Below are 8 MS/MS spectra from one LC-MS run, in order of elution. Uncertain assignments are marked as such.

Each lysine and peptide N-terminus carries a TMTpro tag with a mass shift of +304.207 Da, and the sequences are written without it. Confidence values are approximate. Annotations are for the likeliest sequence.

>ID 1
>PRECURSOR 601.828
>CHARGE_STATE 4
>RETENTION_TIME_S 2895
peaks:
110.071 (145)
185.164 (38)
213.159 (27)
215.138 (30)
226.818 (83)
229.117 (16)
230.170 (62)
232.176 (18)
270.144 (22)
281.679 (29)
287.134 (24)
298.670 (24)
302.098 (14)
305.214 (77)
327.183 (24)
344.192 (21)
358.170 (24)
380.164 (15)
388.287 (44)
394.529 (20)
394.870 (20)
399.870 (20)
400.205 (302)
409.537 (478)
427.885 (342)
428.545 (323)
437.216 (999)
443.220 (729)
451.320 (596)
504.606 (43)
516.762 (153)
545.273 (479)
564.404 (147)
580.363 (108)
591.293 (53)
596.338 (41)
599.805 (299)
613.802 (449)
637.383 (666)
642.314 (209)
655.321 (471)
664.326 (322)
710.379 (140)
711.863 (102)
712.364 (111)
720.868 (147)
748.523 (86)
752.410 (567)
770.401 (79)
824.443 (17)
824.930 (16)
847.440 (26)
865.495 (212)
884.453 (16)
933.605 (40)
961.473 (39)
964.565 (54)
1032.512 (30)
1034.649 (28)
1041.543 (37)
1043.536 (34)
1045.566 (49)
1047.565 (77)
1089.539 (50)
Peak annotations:
m/z 451.320: y1 +K
m/z 580.363: y2 +E
m/z 637.383: y3 +G
m/z 752.410: y4 +N(deam)
m/z 865.495: y5 +I
m/z 964.565: y6 +V
m/z 596.338: b2 +YQ
m/z 710.379: b4 +GG
m/z 847.440: b5 +H
m/z 961.473: b6 +N
m/z 1032.512: b7 +A
m/z 516.762: b7++
m/z 1089.539: b8 +G
m/z 545.273: b8++
m/z 613.802: b9++ +H
m/z 409.537: b9+++
m/z 664.326: b10++ +T
m/z 443.220: b10+++
m/z 720.868: b11++ +L
m/z 770.401: b12++ +V
m/z 884.453: b14++ +IN(deam)
m/z 281.679: y2-H2O++
m/z 655.321: b10-H2O++
m/z 711.863: b11-H2O++
m/z 185.164: internal-LV-CO
m/z 213.159: internal-LV
m/z 215.138: internal-TL
m/z 229.117: internal-IN(deam)
m/z 302.098: internal-N(deam)GE
m/z 110.071: immonium H
m/z 305.214: tag ion
m/z 712.364: b11-H2O++ iso1
Best hit: YQGGHNAGHTLVIN(deam)GEK (0.99)

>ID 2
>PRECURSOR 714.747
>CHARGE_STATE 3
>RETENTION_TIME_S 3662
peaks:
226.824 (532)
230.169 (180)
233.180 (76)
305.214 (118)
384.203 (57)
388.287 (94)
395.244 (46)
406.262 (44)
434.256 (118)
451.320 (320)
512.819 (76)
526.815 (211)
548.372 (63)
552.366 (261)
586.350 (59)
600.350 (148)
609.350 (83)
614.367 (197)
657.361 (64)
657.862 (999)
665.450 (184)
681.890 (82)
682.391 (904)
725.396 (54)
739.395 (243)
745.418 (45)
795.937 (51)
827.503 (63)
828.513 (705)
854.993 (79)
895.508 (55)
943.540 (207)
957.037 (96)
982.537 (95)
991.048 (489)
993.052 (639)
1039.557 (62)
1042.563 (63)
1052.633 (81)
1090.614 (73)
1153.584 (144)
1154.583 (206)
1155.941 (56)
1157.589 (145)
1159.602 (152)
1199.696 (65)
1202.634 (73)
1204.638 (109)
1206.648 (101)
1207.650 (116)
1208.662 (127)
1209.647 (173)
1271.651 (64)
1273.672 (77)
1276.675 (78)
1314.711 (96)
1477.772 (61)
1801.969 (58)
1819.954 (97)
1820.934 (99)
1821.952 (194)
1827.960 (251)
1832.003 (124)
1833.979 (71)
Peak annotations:
m/z 451.320: y1 +K
m/z 552.366: y2 +T
m/z 665.450: y3 +L
m/z 828.513: y4 +Y
m/z 943.540: y5 +N(deam)
m/z 1090.614: y6 +F
m/z 1276.675: y8 +GE
m/z 854.993: y9++ +K
m/z 434.256: b1 +E
m/z 1052.633: b4 +KGE
m/z 526.815: b4++
m/z 1199.696: b5 +F
m/z 600.350: b5++
m/z 1314.711: b6 +N(deam)
m/z 657.862: b6++
m/z 1477.772: b7 +Y
m/z 739.395: b7++
m/z 795.937: b8++ +L
m/z 1202.634: y7-NH3
m/z 406.262: a1
m/z 305.214: tag ion
Best hit: EKGEFN(deam)YLTK (0.99)

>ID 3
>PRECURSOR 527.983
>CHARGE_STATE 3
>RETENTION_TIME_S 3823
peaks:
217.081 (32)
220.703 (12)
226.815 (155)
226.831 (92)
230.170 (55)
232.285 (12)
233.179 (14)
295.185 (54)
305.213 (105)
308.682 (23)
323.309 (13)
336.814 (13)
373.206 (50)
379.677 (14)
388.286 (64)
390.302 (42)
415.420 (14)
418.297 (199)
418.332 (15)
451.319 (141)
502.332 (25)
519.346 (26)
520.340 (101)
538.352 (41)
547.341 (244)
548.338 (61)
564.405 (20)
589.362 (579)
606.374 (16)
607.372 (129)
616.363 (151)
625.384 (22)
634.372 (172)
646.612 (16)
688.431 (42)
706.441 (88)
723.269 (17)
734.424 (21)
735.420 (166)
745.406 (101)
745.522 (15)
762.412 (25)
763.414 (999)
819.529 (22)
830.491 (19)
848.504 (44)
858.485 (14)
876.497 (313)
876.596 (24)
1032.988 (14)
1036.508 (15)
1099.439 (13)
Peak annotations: none
Best hit: unidentified

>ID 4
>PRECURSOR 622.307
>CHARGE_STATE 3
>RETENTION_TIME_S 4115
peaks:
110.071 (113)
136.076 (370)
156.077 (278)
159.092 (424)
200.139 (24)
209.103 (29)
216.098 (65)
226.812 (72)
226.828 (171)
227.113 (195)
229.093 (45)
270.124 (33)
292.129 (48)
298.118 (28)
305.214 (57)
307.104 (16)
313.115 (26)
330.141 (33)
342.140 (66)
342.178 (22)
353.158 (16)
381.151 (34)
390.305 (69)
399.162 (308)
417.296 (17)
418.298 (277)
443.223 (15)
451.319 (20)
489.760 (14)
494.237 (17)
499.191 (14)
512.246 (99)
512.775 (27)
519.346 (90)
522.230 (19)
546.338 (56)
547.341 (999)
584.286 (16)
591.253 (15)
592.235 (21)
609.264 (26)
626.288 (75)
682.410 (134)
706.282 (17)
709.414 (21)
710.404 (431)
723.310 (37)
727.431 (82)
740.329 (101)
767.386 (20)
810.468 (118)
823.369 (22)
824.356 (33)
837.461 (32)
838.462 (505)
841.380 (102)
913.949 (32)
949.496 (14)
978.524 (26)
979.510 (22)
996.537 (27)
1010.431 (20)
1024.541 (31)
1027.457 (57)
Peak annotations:
m/z 156.077: y1 +H
m/z 227.113: y2 +A
m/z 342.140: y3 +D
m/z 399.162: y4 +G
m/z 512.246: y5 +I
m/z 626.288: y6 +N
m/z 740.329: y7 +N
m/z 841.380: y8 +T
m/z 1027.457: y9 +W
m/z 418.298: b1 +L
m/z 547.341: b2 +E
m/z 710.404: b3 +Y
m/z 838.462: b4 +Q
m/z 1024.541: b5 +W
m/z 209.103: y2-H2O
m/z 381.151: y4-H2O
m/z 494.237: y5-H2O
m/z 609.264: y6-NH3
m/z 723.310: y7-NH3
m/z 823.369: y8-H2O
m/z 824.356: y8-NH3
m/z 1010.431: y9-NH3
m/z 390.305: a1
m/z 519.346: a2
m/z 682.410: a3
m/z 810.468: a4
m/z 216.098: internal-TN
m/z 229.093: internal-NN
m/z 292.129: internal-YQ
m/z 330.141: internal-TNN
m/z 342.178: internal-NNI
m/z 443.223: internal-TNNI
m/z 110.071: immonium H
m/z 136.076: immonium Y
m/z 159.092: immonium W
m/z 305.214: tag ion
Best hit: LEYQWTNNIGDAH (0.99)

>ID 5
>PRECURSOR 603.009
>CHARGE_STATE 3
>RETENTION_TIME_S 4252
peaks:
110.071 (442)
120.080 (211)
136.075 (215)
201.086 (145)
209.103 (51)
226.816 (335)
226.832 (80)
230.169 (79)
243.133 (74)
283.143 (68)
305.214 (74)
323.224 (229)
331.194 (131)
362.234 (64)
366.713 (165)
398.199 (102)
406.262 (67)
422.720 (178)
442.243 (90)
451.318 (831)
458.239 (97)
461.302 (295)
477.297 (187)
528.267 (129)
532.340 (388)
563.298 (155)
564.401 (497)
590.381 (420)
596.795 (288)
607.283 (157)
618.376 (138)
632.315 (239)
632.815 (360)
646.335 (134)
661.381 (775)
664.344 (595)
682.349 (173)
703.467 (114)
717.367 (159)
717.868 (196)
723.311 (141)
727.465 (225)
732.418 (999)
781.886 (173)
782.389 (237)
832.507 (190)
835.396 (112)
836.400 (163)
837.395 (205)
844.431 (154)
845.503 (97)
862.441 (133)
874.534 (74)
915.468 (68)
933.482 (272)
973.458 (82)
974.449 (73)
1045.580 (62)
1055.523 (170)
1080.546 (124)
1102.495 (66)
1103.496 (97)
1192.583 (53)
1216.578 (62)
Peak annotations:
m/z 451.318: y1 +K
m/z 564.401: y2 +I
m/z 727.465: y3 +Y
m/z 874.534: y4 +F
m/z 563.298: b2 +Q(deam)E
m/z 664.344: b3 +T
m/z 862.441: b5 +PT
m/z 933.482: b6 +A
m/z 1080.546: b7 +F
m/z 646.335: b3-H2O
m/z 844.431: b5-H2O
m/z 915.468: b6-H2O
m/z 406.262: a1
m/z 120.080: immonium F
m/z 136.075: immonium Y
m/z 305.214: tag ion
Best hit: Q(deam)ETPTAFYIK (0.98)

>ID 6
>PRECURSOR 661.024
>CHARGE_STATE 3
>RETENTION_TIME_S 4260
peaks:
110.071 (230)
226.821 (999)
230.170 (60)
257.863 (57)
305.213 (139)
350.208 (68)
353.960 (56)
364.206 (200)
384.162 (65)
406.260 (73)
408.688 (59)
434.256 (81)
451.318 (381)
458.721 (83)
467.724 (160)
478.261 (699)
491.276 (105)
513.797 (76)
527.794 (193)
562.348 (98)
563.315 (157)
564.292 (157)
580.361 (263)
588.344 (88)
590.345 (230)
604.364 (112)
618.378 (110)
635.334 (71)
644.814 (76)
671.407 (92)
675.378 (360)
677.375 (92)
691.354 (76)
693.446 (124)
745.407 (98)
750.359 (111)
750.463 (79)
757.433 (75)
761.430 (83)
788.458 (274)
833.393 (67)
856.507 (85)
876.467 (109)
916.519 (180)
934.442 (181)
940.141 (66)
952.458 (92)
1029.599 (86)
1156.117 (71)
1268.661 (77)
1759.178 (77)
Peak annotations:
m/z 588.344: y5
m/z 675.378: y6 +S
m/z 788.458: y7 +L
m/z 916.519: y8 +Q
m/z 1029.599: y9 +L
m/z 406.260: b1 +T
m/z 635.334: b3 +NN(deam)
m/z 750.359: b4 +D
m/z 952.458: b6 +TT
m/z 833.393: b5-H2O
m/z 934.442: b6-H2O
m/z 305.213: tag ion
Best hit: TNN(deam)DTTLQLSSVLNR (0.55); or TN(deam)NDTTLQLSSVLNR (0.40)
The doubt is over which residue is modified.

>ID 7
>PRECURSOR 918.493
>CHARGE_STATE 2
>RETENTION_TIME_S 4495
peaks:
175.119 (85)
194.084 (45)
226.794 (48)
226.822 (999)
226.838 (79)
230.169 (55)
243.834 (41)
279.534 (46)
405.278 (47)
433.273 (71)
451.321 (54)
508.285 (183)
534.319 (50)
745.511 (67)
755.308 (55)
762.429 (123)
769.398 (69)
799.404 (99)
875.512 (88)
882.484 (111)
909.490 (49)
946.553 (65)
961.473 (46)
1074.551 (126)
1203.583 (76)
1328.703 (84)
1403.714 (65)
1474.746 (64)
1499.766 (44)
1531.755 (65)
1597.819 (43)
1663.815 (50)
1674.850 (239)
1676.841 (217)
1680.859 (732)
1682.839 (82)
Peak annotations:
m/z 175.119: y1 +R
m/z 508.285: y4 +GYL
m/z 961.473: y9
m/z 1074.551: y10 +L
m/z 1203.583: y11 +E
m/z 1403.714: y13 +TV
m/z 1474.746: y14 +A
m/z 433.273: b2 +GA
m/z 534.319: b3 +T
m/z 762.429: b5 +VE
m/z 875.512: b6 +L
m/z 946.553: b7 +A
m/z 1328.703: b11
m/z 405.278: a2
m/z 909.490: precursor-H2O++
Best hit: GATVELAD(-h2o)GVEGYLR (0.60); or GATVELADGVE(-h2o)GYLR (0.25)
The doubt is over which residue is modified.

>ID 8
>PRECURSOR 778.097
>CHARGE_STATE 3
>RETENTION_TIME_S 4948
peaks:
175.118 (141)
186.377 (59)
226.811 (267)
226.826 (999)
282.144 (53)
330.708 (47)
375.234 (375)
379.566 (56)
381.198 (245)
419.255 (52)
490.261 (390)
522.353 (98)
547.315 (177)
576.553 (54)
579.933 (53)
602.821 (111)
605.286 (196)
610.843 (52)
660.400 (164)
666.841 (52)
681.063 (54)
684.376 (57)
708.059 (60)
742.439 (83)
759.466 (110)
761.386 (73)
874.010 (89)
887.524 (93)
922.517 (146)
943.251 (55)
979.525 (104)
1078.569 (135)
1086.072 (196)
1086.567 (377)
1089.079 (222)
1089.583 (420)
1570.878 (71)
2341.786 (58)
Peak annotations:
m/z 175.118: y1 +R
m/z 375.234: y3 +IS
m/z 490.261: y4 +D
m/z 605.286: y5 +N(deam)
m/z 761.386: y6 +R
m/z 381.198: y6++
m/z 666.841: y11++
m/z 419.255: b1 +N
m/z 547.315: b2 +Q
m/z 660.400: b3 +I
m/z 759.466: b4 +V
m/z 887.524: b5 +Q
m/z 979.525: b14++
m/z 742.439: b4-NH3
Best hit: NQIVQLETILDRN(deam)DISR (0.98)

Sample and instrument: The digesting enzyme was trypsin. The spectra were recorded on Orbitrap Fusion Lumos.